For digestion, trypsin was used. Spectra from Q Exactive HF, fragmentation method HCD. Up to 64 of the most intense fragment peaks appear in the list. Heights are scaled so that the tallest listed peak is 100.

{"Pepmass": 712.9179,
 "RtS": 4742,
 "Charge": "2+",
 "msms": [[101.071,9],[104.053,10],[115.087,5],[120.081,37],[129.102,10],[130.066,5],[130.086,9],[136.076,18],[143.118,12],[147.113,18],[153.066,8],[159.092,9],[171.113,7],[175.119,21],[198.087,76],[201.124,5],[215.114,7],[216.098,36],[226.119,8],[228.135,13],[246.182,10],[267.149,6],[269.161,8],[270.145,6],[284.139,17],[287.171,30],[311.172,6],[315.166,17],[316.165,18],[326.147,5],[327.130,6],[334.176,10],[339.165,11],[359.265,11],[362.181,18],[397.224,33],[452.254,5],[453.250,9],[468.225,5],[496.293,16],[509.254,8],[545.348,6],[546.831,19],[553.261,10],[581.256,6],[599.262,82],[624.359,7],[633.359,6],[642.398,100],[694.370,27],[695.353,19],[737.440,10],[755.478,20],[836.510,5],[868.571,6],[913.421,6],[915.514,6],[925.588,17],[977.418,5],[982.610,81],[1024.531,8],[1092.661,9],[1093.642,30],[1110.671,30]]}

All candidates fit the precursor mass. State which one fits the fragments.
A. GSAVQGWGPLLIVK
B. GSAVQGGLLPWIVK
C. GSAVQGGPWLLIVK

GSAVQGGLLPWIVK (B). The number of matched b and y ions is 8 for A, 12 for B and 9 for C.

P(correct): 0.99
Ion assignments: {"147.113": "y1 +K", "246.182": "y2 +V", "359.265": "y3 +I", "545.348": "y4 +W", "642.398": "y5 +P", "755.478": "y6 +L", "868.571": "y7 +L", "925.588": "y8 +G", "982.610": "y9 +G", "1110.671": "y10 +Q", "216.098": "b3 +GSA", "315.166": "b4 +V", "129.102": "y1-18", "130.086": "y1-17", "1093.642": "y10-17", "198.087": "b3-18", "287.171": "a4", "143.118": "int. AV-28", "171.113": "int. AV", "228.135": "int. VQ", "284.139": "int. PW", "397.224": "int. LPW", "496.293": "int. PWIV", "101.071": "Imm-Q", "159.092": "Imm-W"}